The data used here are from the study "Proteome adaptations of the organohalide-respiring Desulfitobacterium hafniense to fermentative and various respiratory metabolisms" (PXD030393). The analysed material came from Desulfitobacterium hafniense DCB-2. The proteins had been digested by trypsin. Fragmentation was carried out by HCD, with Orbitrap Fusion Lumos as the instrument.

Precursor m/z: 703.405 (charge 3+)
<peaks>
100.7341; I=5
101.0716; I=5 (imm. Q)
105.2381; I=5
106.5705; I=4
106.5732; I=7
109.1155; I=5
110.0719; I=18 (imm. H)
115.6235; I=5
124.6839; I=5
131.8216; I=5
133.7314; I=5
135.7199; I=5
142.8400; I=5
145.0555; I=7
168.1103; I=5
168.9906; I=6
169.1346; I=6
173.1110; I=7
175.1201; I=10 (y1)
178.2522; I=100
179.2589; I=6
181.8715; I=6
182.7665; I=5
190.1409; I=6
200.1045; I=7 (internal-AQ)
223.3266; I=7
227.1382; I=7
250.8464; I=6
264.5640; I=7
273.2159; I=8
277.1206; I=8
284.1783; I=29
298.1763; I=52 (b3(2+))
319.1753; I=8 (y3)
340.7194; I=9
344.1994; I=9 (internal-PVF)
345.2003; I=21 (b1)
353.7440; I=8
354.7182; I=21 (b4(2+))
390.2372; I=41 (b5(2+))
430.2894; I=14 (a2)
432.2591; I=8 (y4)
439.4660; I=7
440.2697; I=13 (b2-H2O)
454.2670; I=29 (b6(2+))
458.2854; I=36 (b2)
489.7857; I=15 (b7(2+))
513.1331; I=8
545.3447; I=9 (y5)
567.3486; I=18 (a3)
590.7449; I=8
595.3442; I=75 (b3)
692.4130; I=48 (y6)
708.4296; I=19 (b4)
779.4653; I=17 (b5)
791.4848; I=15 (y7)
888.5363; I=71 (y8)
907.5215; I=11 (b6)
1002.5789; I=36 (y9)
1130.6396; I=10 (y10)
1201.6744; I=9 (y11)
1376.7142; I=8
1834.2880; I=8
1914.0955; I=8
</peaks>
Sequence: (+229.16)-DIHLAQAQNPVFILSGR (very high, 99%)
Elemental formula: C92[13C]4H155N26[15N]O26
Theoretical neutral mass: 2107.1741 Da
Explained intensity: 65%
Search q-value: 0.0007
Source protein: Precorrin-6y C5,15-methyltransferase (Decarboxylating), CbiE subunit (Dhaf_1296, B8G234)
Position in protein: 436-452
Organism: Desulfitobacterium hafniense
Measured neutral mass: 2107.193 Da
Order taken from the database: S15-G16